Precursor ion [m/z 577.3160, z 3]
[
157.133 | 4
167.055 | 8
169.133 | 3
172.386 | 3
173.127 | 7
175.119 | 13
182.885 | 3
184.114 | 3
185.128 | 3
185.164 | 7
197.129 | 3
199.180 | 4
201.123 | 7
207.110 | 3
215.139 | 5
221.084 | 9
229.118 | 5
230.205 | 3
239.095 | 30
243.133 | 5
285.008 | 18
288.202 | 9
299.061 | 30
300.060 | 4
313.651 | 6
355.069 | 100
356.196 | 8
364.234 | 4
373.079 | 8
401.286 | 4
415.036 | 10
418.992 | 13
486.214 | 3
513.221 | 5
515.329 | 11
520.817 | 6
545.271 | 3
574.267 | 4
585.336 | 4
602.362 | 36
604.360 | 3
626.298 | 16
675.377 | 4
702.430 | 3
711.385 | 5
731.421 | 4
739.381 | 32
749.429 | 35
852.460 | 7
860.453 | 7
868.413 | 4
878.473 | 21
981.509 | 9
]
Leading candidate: IIHM[Oxidation]DLLEFSNIIR
Match probability: 0.99
PTMs: oxidation on M4
Formula: C78H128N20O22S
Mass error: +1.7 ppm
Matched intensity: 41%
Backbone bonds with an ion: 10 of 13
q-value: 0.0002
From protein: GDP-mannose 4,6-dehydratase (rfbD, O67175)
Protein positions: 56-69
Neutral mass: 1728.926 Da
Order not shown by the fragments: I1-H3, M4-D5
Peaks accounted for:
mz,ion
175.12,y1
288.20,y2
401.29,y3
515.33,y4
602.36,y5
749.43,y6
878.47,y7
364.23,b3
626.30,b5
313.65,b5^2
739.38,b6
852.46,b7
981.51,b8
585.34,y5-NH3
731.42,y6-H2O
860.45,y7-H2O
675.38,b6-CH4SO
199.18,a2
711.39,a6

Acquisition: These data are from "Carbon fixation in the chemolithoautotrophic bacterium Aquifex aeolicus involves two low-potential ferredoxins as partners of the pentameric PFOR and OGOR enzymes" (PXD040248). Material from Aquifex aeolicus was analysed. Sample conditions: strain: VF5; material: cells; medium: SME mineral medium with H2/CO2 and thiosulfate; time: late exponential phase; extract: soluble fraction. Digestion enzyme: trypsin. Spectra from Q Exactive, fragmentation method HCD.